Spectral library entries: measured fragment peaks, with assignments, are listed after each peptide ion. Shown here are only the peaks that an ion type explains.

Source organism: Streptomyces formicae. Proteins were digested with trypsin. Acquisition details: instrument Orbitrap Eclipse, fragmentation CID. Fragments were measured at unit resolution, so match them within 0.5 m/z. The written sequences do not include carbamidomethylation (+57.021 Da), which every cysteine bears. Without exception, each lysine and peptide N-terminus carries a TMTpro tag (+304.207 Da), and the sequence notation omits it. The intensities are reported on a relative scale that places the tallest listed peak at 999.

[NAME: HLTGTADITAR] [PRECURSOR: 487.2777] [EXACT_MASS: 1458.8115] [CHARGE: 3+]
278.2 [82] b(2)^2+
328.7 [245] b(3)^2+
398.7 [122] b(5)-H2O^2+
407.8 [107] b(5)^2+
434.2 [131] b(6)-H2O^2+
442.3 [233] b(1)
460.3 [135] y(4)
481.4 [999] parent-H2O^3+
500.8 [108] b(7)^2+ or y(10)-H2O^2+
509.8 [22] y(10)^2+
555.4 [69] b(2)
575.3 [157] y(5)
576.3 [43] y(5) M+1
646.4 [122] y(6)
647.2 [28] y(6) M+1
747.3 [38] y(7)
804.5 [188] y(8)
805.5 [58] y(8) M+1
905.6 [75] y(9)
Conf.: confident, 99%

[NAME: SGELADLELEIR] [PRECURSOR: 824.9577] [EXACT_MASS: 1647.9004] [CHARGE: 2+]
271.2 [28] y(2)-NH3
288.2 [147] y(2)
392.3 [54] b(1)
417.3 [26] y(3)
530.4 [299] y(4)
578.3 [188] b(3)
659.5 [26] y(5)
663.4 [28] a(4)
691.5 [49] b(4)
762.4 [100] b(5)
772.5 [984] y(6)
773.4 [82] y(6) M+1
816.0 [180] parent-H2O^2+
859.4 [21] b(6)-H2O
877.5 [999] b(6)
878.4 [77] b(6) M+1
887.6 [33] y(7)
958.5 [153] y(8)
959.3 [47] y(8) M+1
990.4 [117] b(7)
1071.6 [222] y(9)
1072.6 [22] y(9) M+1
1119.5 [412] b(8)
1120.4 [37] b(8) M+1
1182.7 [30] y(10)-H2O
1200.6 [62] y(10)
1232.7 [111] b(9)
1257.7 [272] y(11)
1258.7 [35] y(11) M+1
1333.8 [48] a(10)
1361.7 [532] b(10)
1362.8 [65] b(10) M+1
1474.7 [120] b(11)
1475.8 [74] b(11) M+1
Conf.: confident, 99%

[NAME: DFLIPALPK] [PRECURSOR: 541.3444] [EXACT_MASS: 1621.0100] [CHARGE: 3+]
274.7 [200] y(2)^2+
397.2 [36] b(4)^2+
415.3 [637] y(5)^2+
451.3 [116] y(1)
481.2 [598] b(6)^2+
548.4 [999] y(2)
549.4 [212] y(2) M+1
586.4 [30] b(8)^2+
680.4 [46] b(3)
793.5 [733] b(4)
794.4 [233] b(4) M+1
829.5 [31] y(5)
961.6 [188] b(6)
962.5 [54] b(6) M+1
1074.7 [77] b(7)
1075.6 [22] b(7) M+1
Conf.: confident, 99%

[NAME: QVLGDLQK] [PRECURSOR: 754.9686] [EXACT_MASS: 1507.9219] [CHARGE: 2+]
433.3 [216] b(1)
451.3 [646] y(1)
532.3 [267] b(2)
645.5 [519] b(3)
692.5 [999] y(3)
693.5 [171] y(3) M+1
746.0 [988] parent-H2O^2+
817.4 [934] b(5)
864.5 [496] y(5)
930.5 [217] b(6)
977.6 [561] y(6)
1058.6 [543] b(7)
1076.6 [388] y(7)
Conf.: confident, 99%

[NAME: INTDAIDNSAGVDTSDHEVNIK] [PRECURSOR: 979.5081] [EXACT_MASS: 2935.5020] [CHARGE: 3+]
451.3 [999] y(1)
522.4 [300] y(6)^2+
564.4 [341] y(2)
678.4 [892] y(3)
679.5 [455] y(3) M+1
748.4 [840] b(4)
749.4 [306] b(4) M+1
777.5 [789] y(4)
778.5 [305] y(4) M+1
809.8 [284] y(12)^2+
819.4 [383] b(5)
844.9 [297] y(13)^2+
888.5 [362] y(14)^2+ or y(5)-H2O
906.5 [653] y(5)
907.5 [237] y(5) M+1
932.5 [446] b(6)
933.5 [274] b(6) M+1
945.9 [812] y(15)^2+
1016.4 [344] b(17)^2+
1047.5 [816] b(7)
1048.5 [373] b(7) M+1
1081.0 [802] b(18)^2+
1095.5 [773] y(18)^2+
1130.0 [277] b(19)^2+
1161.6 [244] b(8)
1187.5 [600] b(20)^2+
1244.1 [869] b(21)^2+
1248.7 [272] b(9)
1260.6 [503] y(21)^2+
1319.5 [275] b(10)
1461.7 [338] y(10)
1462.7 [279] y(10) M+1
1590.8 [447] b(13)
1591.7 [339] b(13) M+1
Conf.: confident, 99%